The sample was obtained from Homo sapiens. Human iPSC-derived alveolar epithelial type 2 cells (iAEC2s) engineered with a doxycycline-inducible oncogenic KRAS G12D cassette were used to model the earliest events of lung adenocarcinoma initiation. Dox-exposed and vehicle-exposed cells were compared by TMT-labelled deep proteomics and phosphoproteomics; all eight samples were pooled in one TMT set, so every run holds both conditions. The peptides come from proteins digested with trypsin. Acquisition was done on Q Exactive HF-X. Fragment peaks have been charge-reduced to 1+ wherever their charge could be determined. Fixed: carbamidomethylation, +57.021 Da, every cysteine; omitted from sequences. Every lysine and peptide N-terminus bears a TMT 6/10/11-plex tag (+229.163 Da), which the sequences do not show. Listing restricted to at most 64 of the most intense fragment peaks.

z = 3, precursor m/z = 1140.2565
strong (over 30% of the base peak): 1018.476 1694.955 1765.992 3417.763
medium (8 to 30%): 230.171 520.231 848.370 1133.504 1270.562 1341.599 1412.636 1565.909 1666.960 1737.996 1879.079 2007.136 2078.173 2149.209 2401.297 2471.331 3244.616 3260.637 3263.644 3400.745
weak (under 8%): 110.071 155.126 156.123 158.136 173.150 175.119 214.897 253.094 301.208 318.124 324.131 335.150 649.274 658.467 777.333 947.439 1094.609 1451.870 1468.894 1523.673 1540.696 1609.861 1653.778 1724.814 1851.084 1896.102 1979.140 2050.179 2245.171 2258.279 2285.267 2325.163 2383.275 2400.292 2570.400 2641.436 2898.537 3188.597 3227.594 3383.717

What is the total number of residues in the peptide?
24 amino acid residues.

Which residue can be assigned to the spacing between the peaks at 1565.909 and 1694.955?
Delta = 129.046; match: glutamate (E) (residue mass 129.043).

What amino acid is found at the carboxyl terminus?
R (arginine).

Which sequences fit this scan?
- AKCFEKNEAIQAAHDAVAQEGQCR (prob. 99%)

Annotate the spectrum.
110.07 is immonium H | 175.12 is y1 | 230.17 is whole tag | 253.09 is int HD | 301.21 is b1 | 318.12 is y2-NH3 | 324.13 is int AHD | 335.15 is y2 | 520.23 is y4 | 649.27 is y5 | 658.47 is b2 | 777.33 is y6 | 848.37 is y7 | 947.44 is y8 | 1018.48 is y9 | 1094.61 is b5 | 1133.50 is y10 | 1270.56 is y11 | 1341.60 is y12 | 1412.64 is y13 | 1451.87 is b6 | 1523.67 is y14-NH3 | 1540.70 is y14 | 1565.91 is b7 | 1653.78 is y15 | 1666.96 is a8 | 1694.96 is b8 | 1724.81 is y16 | 1738.00 is a9 | 1765.99 is b9 | 1851.08 is a10 | 1879.08 is b10 | 1979.14 is a11 | 2007.14 is b11 | 2050.18 is a12 | 2078.17 is b12 | 2149.21 is b13 | 2325.16 is y19 | 2383.28 is b15-H2O | 2401.30 is b15

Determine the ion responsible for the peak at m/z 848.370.
m/z 848.370 is due to y7, that is, the last 7 residues (AQEGQCR), charge 1+.

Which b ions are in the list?
b1, b2, b5, b6, b7, b8, b9, b10, b11, b12, b13 and b15.